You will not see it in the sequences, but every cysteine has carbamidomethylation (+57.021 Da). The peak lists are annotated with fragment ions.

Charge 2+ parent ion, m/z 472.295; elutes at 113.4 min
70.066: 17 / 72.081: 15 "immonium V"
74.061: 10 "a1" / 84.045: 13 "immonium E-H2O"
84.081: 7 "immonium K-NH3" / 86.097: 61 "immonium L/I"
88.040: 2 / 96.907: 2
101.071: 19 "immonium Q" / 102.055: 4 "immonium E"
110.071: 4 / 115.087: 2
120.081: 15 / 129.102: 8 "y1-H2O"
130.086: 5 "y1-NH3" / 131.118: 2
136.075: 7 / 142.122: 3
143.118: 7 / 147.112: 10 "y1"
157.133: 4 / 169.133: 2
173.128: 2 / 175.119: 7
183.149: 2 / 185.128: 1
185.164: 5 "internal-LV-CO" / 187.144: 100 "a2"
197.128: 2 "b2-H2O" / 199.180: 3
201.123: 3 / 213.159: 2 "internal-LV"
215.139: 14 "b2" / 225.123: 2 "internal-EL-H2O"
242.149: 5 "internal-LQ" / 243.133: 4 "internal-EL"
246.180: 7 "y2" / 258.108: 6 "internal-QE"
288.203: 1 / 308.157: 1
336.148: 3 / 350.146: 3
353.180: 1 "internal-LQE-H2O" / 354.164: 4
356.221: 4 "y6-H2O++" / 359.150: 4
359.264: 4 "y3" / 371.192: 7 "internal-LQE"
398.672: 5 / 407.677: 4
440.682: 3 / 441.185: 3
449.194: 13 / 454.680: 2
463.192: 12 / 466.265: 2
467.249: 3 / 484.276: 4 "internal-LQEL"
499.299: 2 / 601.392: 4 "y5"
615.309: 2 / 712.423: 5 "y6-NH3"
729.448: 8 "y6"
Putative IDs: {"TLQELLVK": "almost certain, 99%"}
Modifications: none; Bonds covered: 5 of 7; Neutral mass: 942.575 Da

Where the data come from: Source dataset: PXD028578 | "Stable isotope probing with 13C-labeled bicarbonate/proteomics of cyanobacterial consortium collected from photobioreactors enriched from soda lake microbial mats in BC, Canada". Recorded for this sample: organism: cyanobacterial consortium (Candidatus Phormidium alkaliphilum with heterotrophic bacteria); material: cell pellet; treatment: 13C-bicarbonate (2% 13C); setting: stirred photobioreactor, 16:8 h light:dark. Digestion enzyme: trypsin. Instrument and fragmentation method: Q Exactive, HCD.